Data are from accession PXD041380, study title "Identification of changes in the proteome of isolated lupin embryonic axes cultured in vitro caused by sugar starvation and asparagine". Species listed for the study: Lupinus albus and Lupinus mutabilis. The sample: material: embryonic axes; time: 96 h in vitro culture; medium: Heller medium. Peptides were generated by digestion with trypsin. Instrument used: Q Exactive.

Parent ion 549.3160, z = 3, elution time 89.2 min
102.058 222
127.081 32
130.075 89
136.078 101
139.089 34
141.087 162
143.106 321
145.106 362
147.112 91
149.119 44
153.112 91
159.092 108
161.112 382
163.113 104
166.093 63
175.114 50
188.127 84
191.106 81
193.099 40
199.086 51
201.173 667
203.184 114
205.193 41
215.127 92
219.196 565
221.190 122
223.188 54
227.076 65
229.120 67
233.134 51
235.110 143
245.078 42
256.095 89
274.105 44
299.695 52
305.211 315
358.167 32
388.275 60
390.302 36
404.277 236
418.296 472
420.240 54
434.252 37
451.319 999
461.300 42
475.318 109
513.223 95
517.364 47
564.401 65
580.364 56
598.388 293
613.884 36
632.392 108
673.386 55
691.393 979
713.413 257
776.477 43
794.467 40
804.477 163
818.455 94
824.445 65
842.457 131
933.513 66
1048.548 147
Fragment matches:
y1 +K[+304.2054] 451.319
y2 +F 598.388
y2^2 299.695
y3 +D 713.413
y4 +E 842.457
b1 +[+304.2054]-I 418.296
b2 +G 475.318
b4 +TD 691.393
b5 +I 804.477
b6 +E 933.513
b7 +D 1048.548
y4-18 824.445
b4-18 673.386
a1 390.302
internal GTD-18 256.095
internal GTD 274.105
cleaved tag 305.211
Ranking:
  [+304.2054]-IGTDIEDFK[+304.2054] - 0.99
Modifications: an iTRAQ 8-plex tag on the N-terminus and an iTRAQ 8-plex tag on K9
Precursor mass error: +4.7 ppm
Matched intensity: 43%
Observed mass: 1644.926 Da
Order not shown by the fragments: T3-D4